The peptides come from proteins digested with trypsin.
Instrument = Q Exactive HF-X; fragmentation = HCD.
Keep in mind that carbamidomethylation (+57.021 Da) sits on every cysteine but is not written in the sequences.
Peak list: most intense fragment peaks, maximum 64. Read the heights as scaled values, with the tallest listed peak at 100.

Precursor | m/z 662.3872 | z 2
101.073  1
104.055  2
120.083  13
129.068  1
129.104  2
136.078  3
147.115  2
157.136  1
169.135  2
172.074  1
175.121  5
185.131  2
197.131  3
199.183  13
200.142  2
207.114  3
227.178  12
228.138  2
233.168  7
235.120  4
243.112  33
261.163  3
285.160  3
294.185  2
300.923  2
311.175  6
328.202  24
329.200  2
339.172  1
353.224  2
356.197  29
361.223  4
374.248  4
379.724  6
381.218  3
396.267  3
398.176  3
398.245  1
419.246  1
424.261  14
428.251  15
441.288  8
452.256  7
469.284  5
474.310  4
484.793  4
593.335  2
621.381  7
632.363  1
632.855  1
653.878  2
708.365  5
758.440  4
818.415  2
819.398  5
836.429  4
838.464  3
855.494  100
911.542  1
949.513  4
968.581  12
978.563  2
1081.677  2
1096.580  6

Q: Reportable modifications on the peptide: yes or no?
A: None.

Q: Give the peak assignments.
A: 175.12 y1 +R, 361.22 y3 +SV, 474.31 y4 +I, 621.38 y5 +F, 758.44 y6 +H, 379.72 y6^2, 855.49 y7 +P, 428.25 y7^2, 968.58 y8 +L, 484.79 y8^2, 129.07 b2 +AG, 243.11 b3 +N, 356.20 b4 +L, 469.28 b5 +L, 838.46 y7-NH3, 419.25 y7-H2O^2, 339.17 b4-NH3, 452.26 b5-NH3, 101.07 a2, 328.20 a4, 441.29 a5, 653.88 p-NH3^2, 172.07 int(GN), 199.18 int(LL-CO), 200.14 int(NL-CO), 227.18 int(LL), 228.14 int(NL), 233.17 int(FI-CO), 235.12 int(PH), 261.16 int(FI), 285.16 int(GNL), 398.25 int(GNLL), 120.08 imm F

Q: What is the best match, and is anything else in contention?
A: AGNLLPHFISVR
Confidence: 0.99
Not ruled out: none found

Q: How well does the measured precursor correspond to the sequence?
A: Since the calculated m/z is 662.3802, the error works out to +10.5 ppm.